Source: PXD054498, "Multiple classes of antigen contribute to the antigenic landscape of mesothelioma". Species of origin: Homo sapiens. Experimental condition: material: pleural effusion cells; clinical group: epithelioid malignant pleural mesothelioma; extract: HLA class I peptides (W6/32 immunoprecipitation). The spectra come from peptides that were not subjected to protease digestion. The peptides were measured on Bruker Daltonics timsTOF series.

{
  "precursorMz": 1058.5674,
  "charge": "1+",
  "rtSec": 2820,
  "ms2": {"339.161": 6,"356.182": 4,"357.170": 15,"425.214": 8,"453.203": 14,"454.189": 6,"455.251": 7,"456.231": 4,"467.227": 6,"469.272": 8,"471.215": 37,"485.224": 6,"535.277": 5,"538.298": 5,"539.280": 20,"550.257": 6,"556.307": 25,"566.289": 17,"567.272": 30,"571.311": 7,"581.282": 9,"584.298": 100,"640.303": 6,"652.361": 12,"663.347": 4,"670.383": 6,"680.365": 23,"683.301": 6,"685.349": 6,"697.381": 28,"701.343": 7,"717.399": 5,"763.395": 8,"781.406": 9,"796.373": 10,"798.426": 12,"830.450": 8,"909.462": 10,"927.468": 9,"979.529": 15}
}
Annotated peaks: 830.450: y7+ | 357.170: b3+ | 471.215: b4+ | 584.298: b5+ | 697.381: b6+ | 798.426: b7+ | 927.468: b8+ | 453.203: b4-H2O+ | 454.189: b4-NH3+ | 566.289: b5-H2O+ | 567.272: b5-NH3+ | 781.406: b7-NH3+ | 909.462: b8-H2O+ | 556.307: a5+ | 455.251: internal VQNI | 469.272: internal QNII
Rank 1: EVQNIITEL
Estimated confidence: 0.99
Lower-ranked matches: none
Formula: C46H79N11O17 | Calculated mass: 1057.5655 Da | Error: -5.1 ppm | Explained intensity: 63% | Cleavages seen: 7 of 8 | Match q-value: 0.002 | Protein's organism: Homo sapiens | Precursor neutral mass: 1057.560 Da | Residues the ladder does not order: E1-V2